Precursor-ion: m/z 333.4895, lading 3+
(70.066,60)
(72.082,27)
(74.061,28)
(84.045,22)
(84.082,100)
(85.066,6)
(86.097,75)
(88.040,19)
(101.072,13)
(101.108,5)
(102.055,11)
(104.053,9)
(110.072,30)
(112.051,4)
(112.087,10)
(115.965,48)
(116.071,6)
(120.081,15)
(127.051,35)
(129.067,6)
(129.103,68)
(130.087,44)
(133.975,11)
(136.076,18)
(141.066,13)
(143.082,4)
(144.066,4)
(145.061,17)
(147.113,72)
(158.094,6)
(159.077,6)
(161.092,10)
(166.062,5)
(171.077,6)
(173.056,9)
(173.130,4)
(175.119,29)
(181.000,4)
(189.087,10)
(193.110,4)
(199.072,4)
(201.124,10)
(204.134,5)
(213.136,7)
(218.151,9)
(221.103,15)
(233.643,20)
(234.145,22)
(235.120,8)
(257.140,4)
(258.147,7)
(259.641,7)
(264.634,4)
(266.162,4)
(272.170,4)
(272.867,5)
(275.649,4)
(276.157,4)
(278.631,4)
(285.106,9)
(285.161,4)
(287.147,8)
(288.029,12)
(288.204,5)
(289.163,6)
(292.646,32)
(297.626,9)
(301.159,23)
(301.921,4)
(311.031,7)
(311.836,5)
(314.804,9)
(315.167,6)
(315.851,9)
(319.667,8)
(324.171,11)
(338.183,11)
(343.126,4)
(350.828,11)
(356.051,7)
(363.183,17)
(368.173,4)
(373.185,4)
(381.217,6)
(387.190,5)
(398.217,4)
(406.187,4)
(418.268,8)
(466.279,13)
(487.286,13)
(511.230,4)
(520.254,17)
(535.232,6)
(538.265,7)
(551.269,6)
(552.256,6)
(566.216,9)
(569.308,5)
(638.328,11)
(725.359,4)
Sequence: GDTSGDYRK, 99%
Formula: C40H63N13O17
Monoisotopic mass: 997.4465 Da
Mass error: +0.2 ppm
Intensity explained: 34%
Cleavages seen: 5 of 8
Precursor neutral mass: 997.447 Da
Residues whose order the peaks leave open: G1-D2, G5-D6, Y7-R8
Identified fragments: 74.061 (y1++), 84.082 (imm. K-NH3), 88.040 (imm. D), 101.108 (imm. K), 112.087 (imm. R-NH3), 129.103 (y1-H2O), 130.087 (y1-NH3), 136.076 (imm. Y), 145.061 (a2), 147.113 (y1), 173.056 (b2), 233.643 (y3++), 319.667 (y5++), 343.126 (b4-H2O), 363.183 (y6++), 466.279 (y3), 638.328 (y5), 725.359 (y6)

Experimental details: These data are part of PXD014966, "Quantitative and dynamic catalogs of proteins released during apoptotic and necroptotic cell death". Material from Homo sapiens was analysed. Sample conditions: treatment: vehicle (DMSO); time: 7 h; method: label-free. The protease used was trypsin. Fragmentation = HCD.